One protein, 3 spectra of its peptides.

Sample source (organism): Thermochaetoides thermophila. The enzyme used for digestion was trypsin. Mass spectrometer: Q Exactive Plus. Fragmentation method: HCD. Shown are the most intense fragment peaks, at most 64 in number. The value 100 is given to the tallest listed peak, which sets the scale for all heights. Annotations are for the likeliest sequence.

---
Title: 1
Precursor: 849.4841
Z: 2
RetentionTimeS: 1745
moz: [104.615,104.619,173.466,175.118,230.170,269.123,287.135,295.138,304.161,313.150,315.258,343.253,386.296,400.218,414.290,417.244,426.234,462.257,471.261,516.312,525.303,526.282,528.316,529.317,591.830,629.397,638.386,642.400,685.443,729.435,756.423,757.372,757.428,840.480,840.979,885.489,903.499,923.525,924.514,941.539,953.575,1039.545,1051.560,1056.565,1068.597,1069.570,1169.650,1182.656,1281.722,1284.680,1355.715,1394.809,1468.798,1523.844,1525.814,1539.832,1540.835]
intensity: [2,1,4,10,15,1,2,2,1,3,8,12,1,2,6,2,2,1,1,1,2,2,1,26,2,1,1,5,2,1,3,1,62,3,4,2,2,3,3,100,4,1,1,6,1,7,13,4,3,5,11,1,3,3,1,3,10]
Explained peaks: {"y1 +R": 175.118, "y2 +E": 304.161, "y3 +I": 417.244, "y4 +V": 516.312, "y5 +L": 629.397, "y8 +PSQ": 941.539, "y9 +D": 1056.565, "y10 +I": 1169.650, "y11 +D": 1284.680, "y12 +A": 1355.715, "b1 +[TMT6plex]-L": 343.253, "b2 +A": 414.290, "b3 +D": 529.317, "b4 +I": 642.400, "b5 +D": 757.428, "b8 +PSQ": 1069.570, "b9 +L": 1182.656, "b10 +V": 1281.722, "b11 +I": 1394.809, "b12 +E": 1523.844, "y2-NH3": 287.135, "y3-NH3": 400.218, "y8-H2O": 923.525, "y8-NH3": 924.514, "y9-NH3": 1039.545, "b8-H2O": 1051.560, "a1": 315.258, "a2": 386.296, "a5": 729.435, "prec-H2O^2+": 840.480, "PSQ-H2O internal": 295.138, "PSQ internal": 313.150, "PSQL internal": 426.234, "PSQLV internal": 525.303, "PSQLVI internal": 638.386, "tag ion": 230.170, "prec-H2O^2+ isotope": 840.979}
Candidate: [TMT6plex]-LADIDPSQLVIER
Reliability: 0.99
Also possible: none

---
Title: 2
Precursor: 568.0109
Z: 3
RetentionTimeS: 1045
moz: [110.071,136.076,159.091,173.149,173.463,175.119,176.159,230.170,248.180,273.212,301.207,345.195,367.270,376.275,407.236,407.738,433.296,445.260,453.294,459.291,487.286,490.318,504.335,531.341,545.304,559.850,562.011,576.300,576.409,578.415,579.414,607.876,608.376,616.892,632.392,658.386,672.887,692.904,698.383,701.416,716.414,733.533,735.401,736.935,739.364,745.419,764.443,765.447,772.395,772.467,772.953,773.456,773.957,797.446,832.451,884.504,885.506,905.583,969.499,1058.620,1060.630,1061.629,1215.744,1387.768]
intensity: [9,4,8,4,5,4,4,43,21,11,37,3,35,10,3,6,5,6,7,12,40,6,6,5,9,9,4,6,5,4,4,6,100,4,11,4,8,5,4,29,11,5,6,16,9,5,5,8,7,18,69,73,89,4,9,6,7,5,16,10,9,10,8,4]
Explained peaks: {"y1 +K[TMT6plex]": 376.275, "y2 +K[TMT6plex]": 733.533, "y2^2+": 367.270, "y4 +GD": 905.583, "y4^2+": 453.294, "y6^2+ +GV": 531.341, "y7^2+ +G": 559.850, "y8 +P": 1215.744, "y8^2+": 608.376, "y9^2+ +W": 701.416, "b1 +[TMT6plex]-A": 301.207, "b2 +W": 487.286, "b5 +PGG": 698.383, "b6 +V": 797.446, "b8 +GD": 969.499, "y9-NH3^2+": 692.904, "a1": 273.212, "a2": 459.291, "prec-H2O^3+": 562.011, "imm(W)": 159.091, "tag ion": 230.170}
Candidate: [TMT6plex]-AWPGGVGDK[TMT6plex]K[TMT6plex]
Reliability: 0.99
Also possible: none

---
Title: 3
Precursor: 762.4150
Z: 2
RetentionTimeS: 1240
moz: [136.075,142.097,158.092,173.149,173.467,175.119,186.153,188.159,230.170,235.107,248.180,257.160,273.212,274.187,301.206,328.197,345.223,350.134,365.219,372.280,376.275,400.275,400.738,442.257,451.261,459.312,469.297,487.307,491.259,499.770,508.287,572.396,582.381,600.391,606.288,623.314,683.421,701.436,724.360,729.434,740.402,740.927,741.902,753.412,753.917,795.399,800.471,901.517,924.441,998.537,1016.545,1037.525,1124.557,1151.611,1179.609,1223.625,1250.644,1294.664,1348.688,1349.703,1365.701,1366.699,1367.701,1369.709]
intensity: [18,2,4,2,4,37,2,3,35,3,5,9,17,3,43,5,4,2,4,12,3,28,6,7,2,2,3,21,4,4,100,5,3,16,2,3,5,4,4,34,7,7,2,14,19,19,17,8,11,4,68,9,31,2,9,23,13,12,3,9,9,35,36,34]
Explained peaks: {"y1 +R": 175.119, "y2 +V": 274.187, "y3 +A": 345.223, "y4 +Y": 508.287, "y5 +D": 623.314, "y6 +T": 724.360, "y7 +A": 795.399, "y8 +E": 924.441, "y9 +L": 1037.525, "y10 +S": 1124.557, "y11 +V": 1223.625, "b1 +[TMT6plex]-A": 301.206, "b2 +V": 400.275, "b3 +S": 487.307, "b4 +L": 600.391, "b5 +E": 729.434, "b6 +A": 800.471, "b7 +T": 901.517, "b8 +D": 1016.545, "b9 +Y": 1179.609, "b10 +A": 1250.644, "b11 +V": 1349.703, "y1-NH3": 158.092, "y2-NH3": 257.160, "y3-NH3": 328.197, "y4-NH3": 491.259, "y5-NH3": 606.288, "b3-H2O": 469.297, "b4-H2O": 582.381, "b8-H2O": 998.537, "a1": 273.212, "a2": 372.280, "a3": 459.312, "a4": 572.396, "a5": 701.436, "a9": 1151.611, "prec-H2O^2+": 753.412, "YA internal": 235.107, "DYA internal": 350.134, "imm(Y)": 136.075, "tag ion": 230.170, "prec-H2O^2+ isotope": 753.917}
Candidate: [TMT6plex]-AVSLEATDYAVR
Reliability: 0.99
Also possible: none

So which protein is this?
Branched-chain-amino-acid aminotransferase (CTHT_0042870, G0SAN1, Chaetomium thermophilum).

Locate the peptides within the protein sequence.
LADIDPSQLVIER (46-58), AVSLEATDYAVR (224-235), AWPGGVGDKK (236-245).

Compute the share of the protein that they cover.
35 of its 414 residues (8%).